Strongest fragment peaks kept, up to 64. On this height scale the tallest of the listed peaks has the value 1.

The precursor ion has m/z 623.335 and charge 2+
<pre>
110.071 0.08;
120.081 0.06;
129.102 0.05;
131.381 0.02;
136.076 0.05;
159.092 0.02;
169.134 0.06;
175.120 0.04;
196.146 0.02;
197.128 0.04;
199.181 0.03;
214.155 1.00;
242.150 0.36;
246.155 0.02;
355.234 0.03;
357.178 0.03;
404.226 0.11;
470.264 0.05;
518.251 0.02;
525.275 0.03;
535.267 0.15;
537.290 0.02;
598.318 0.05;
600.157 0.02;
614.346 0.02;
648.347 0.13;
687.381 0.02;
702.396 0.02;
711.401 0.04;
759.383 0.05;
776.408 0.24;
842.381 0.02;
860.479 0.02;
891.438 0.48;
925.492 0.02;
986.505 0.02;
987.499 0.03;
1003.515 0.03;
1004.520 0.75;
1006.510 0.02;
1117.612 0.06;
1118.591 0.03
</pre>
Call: [Carbamidomethyl]-ALLDQLMGTAR 0.80
Measured neutral mass: 1244.655 Da
Peak labels: y1 at 175.12, y2 at 246.16, y4 at 404.23, y5 at 535.27, y6 at 648.35, y7 at 776.41, y8 at 891.44, y9 at 1004.52, y10 at 1117.61, b2 at 242.15, b3 at 355.23, b4 at 470.26, b5 at 598.32, b6 at 711.40, y7-NH3 at 759.38, y9-H2O at 986.51, y9-NH3 at 987.50, a2 at 214.16, int(LDQ) at 357.18

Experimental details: The analysed material came from Homo sapiens. Sample details: material: cell lysate affinity pull-down. Enzyme used for proteolysis: trypsin. The fragmentation method was HCD, and the measurements were made on Q Exactive Plus.